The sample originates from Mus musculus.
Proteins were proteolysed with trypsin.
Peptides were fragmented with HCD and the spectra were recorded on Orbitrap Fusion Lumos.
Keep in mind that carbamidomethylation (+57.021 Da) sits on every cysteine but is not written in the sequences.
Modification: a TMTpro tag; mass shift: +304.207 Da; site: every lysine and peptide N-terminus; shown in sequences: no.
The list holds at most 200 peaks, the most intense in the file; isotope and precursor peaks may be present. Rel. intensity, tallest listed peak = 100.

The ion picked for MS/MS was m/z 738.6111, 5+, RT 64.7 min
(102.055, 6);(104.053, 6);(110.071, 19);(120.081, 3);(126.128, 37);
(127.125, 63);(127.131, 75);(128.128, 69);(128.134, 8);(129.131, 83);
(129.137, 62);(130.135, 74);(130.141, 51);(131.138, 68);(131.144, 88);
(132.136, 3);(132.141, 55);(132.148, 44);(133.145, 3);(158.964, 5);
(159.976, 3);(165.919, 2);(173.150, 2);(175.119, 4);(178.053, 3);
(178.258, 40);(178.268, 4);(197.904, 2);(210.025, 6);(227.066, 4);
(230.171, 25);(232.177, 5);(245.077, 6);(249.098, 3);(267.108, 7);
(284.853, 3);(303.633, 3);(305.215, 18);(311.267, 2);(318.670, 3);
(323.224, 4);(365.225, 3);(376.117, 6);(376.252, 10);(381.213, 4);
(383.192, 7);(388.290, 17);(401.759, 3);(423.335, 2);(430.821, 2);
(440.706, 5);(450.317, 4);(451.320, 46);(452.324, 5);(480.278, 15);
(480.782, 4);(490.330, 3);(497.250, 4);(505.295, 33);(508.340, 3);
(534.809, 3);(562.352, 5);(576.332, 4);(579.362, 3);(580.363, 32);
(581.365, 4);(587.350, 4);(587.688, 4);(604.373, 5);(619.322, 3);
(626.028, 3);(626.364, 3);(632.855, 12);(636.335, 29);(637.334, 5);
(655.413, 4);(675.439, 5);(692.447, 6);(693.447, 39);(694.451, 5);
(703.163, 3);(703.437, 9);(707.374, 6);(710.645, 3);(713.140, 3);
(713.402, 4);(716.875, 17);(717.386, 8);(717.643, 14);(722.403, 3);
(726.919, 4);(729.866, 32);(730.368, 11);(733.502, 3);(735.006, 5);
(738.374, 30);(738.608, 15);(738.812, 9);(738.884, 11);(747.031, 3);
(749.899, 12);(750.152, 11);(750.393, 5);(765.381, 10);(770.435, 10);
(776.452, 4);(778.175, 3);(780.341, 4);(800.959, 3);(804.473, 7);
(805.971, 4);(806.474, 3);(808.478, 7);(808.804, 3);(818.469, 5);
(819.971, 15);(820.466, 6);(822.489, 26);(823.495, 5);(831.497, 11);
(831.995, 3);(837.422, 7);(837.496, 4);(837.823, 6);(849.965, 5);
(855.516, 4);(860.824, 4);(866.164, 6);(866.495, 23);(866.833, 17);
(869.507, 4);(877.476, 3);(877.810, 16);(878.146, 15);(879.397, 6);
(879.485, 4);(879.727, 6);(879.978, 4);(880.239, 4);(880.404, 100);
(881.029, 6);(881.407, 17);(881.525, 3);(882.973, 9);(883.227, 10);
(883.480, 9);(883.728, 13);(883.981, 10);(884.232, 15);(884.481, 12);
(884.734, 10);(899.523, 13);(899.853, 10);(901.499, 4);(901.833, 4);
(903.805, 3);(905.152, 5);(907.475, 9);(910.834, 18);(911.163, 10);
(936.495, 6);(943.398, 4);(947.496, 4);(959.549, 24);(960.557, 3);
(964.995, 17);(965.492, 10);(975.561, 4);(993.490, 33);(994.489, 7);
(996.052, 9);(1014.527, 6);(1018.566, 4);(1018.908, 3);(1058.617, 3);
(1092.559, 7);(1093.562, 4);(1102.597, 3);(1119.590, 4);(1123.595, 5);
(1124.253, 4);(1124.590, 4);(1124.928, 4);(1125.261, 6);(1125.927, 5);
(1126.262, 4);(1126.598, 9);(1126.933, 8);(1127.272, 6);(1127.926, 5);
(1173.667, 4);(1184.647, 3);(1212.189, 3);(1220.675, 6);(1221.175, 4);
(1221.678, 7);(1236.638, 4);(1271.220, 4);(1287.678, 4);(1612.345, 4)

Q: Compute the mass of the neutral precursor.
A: Take the m/z, subtract 1.00728, multiply what remains by 5, and you get 3688.019 Da.

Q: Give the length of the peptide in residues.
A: Peptide length = 22 residues.

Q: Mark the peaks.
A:
451.320 → y1 +K
580.363 → y2 +E
693.447 → y3 +L
822.489 → y4 +E
959.549 → y5 +H
480.278 → y5(2+)
1058.617 → y6 +V
831.497 → y9(2+) +GKN
881.029 → y10(2+) +V
626.028 → y11(3+) +D
996.052 → y12(2+) +D
808.478 → y13(3+) +K
866.495 → y15(3+) +SS
899.523 → y16(3+) +V
975.561 → y18(3+) +DL
1018.566 → y19(3+) +E
376.252 → b1 +A
505.295 → b2 +E
636.335 → b3 +M
765.381 → b4 +E
880.404 → b5 +D
993.490 → b6 +L
1092.559 → b7 +V
849.965 → b10(2+) +SSK
907.475 → b11(2+) +D
964.995 → b12(2+) +D
1014.527 → b13(2+) +V
877.810 → b16(3+) +GKN
910.834 → b17(3+) +V
562.352 → y2-H2O
675.439 → y3-H2O
804.473 → y4-H2O
965.492 → a6
735.006 → precursor-H2O(5+)
738.608 → precursor(5+)
227.066 → internal-ED-H2O
245.077 → internal-ED
249.098 → internal-HE-H2O
267.108 → internal-HE
376.117 → internal-MED
490.330 → internal-GK
604.373 → internal-GKN
722.403 → internal-SSKD
750.393 → internal-SKDD
102.055 → imm E
104.053 → imm M
110.071 → imm H
305.215 → intact tag
126.128 → tag reporter
127.125 → tag reporter
127.131 → tag reporter
128.128 → tag reporter
128.134 → tag reporter
129.131 → tag reporter
129.137 → tag reporter
130.135 → tag reporter
130.141 → tag reporter
131.138 → tag reporter
131.144 → tag reporter
132.136 → tag reporter
132.141 → tag reporter
132.148 → tag reporter
133.145 → tag reporter
452.324 → y1+i
480.782 → y5(2+)+i
581.365 → y2+i
626.364 → y11(3+)+i
637.334 → b3+i
694.451 → y3+i
738.812 → precursor(5+)+i
823.495 → y4+i
831.995 → y9(2+)+i
866.833 → y15(3+)+i
878.146 → b16(3+)+i
881.407 → b5+i
881.525 → y10(2+)+i
899.853 → y16(3+)+i
911.163 → b17(3+)+i
960.557 → y5+i
994.489 → b6+i
1018.908 → y19(3+)+i
1093.562 → b7+i

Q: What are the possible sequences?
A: AEMEDLVSSKDDVGKNVHELEK, secure, 99%

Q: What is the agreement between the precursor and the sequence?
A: Against the calculated m/z of 738.6100, the error is +1.5 ppm.

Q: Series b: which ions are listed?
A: b1, b2, b3, b4, b5, b6, b7, b10, b11, b12, b13, b16 and b17.

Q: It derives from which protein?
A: Myosin-11 (Myh11, O08638), residues 1511 to 1532.

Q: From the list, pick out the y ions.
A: y1, y2, y3, y4, y5, y6, y9, y10, y11, y12, y13, y15, y16, y18 and y19.